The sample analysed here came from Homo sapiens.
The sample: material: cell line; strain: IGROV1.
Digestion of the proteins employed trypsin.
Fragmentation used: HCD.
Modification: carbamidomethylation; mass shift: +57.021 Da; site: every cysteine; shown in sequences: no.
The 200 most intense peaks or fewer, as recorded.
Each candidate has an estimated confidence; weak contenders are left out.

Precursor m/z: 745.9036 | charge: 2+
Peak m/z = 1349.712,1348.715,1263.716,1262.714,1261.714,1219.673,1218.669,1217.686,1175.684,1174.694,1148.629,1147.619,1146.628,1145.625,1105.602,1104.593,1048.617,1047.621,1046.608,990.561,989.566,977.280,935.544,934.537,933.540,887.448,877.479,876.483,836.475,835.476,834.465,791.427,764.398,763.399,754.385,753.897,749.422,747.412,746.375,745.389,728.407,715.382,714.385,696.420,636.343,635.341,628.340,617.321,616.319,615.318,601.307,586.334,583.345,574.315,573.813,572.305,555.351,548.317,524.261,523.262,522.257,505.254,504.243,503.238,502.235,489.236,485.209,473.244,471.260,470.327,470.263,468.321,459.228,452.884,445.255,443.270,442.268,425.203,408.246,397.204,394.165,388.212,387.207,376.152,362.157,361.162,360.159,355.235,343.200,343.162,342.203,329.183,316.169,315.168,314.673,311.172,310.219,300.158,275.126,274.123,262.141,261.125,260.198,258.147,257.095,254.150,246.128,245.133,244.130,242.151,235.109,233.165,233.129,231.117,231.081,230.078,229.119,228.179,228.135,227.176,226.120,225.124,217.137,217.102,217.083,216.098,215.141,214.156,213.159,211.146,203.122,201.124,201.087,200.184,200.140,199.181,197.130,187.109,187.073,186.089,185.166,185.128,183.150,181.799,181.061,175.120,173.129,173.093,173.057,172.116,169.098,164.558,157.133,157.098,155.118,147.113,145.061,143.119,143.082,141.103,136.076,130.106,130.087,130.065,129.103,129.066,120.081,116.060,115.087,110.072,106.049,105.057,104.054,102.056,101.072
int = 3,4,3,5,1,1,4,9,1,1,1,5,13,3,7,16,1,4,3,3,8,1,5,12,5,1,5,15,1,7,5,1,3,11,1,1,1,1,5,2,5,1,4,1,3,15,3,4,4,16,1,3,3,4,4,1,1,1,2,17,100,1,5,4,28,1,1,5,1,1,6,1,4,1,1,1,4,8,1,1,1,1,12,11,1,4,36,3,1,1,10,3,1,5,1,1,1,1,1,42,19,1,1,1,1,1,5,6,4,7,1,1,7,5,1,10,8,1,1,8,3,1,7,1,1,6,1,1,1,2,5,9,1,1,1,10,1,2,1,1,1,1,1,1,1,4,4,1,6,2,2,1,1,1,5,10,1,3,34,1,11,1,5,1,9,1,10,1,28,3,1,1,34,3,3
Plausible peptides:
1. [+43.0058]-VMLDLLQIPYDK, 99%
Modifications: carbamylation on the N-terminus
Elemental formula: C68H111N15O20S
Intensity explained: 71%
From protein: Inositol 1,4,5-trisphosphate-gated calcium channel ITPR3 (ITPR3, Q14573)
Location: 1205-1216
Measured neutral mass: 1489.793 Da
Residues the ladder does not order: none
Annotation: 101.072 immonium Q, 104.054 immonium M, 105.057 immonium M M+1, 115.087 a1, 129.103 y1-H2O, 130.087 y1-NH3, 130.106 y1-H2O M+1, 136.076 immonium Y, 143.082 b1, 147.113 y1, 183.150 internal-IP-CO, 199.181 internal-LL-CO, 200.184 internal-LL-CO M+1, 201.124 internal-LD-CO, 211.146 internal-IP, 214.156 internal-LQ-CO, 217.137 internal-ML-CO, 227.176 internal-LL, 228.179 internal-LL M+1, 229.119 internal-LD, 233.129 internal-PY-CO, 242.151 internal-LQ, 244.130 y2-H2O, 245.133 internal-ML, 246.128 a2, 261.125 internal-PY, 262.141 y2, 274.123 b2, 275.126 b2 M+1, 342.203 internal-LDL, 355.235 internal-LLQ, 360.159 internal-MLD, 361.162 internal-MLD M+1, 376.152 internal-PYD, 387.207 b3, 388.212 b3 M+1, 425.203 y3, 468.321 internal-LLQI, 470.263 internal-DLLQ, 473.244 internal-MLDL, 489.236 internal-IPYD, 502.235 b4, 503.238 b4 M+1, 504.243 y4-H2O, 522.257 y4, 523.262 y4 M+1, 524.261 y4 M+2, 615.318 b5, 616.319 b5 M+1, 635.341 y5, 636.343 y5 M+1, 728.407 b6, 763.399 y6, 764.398 y6 M+1, 876.483 y7, 877.479 y7 M+1, 989.566 y8, 990.561 y8 M+1, 1104.593 y9, 1105.602 y9 M+1, 1217.686 y10, 1348.715 y11, 1349.712 y11 M+1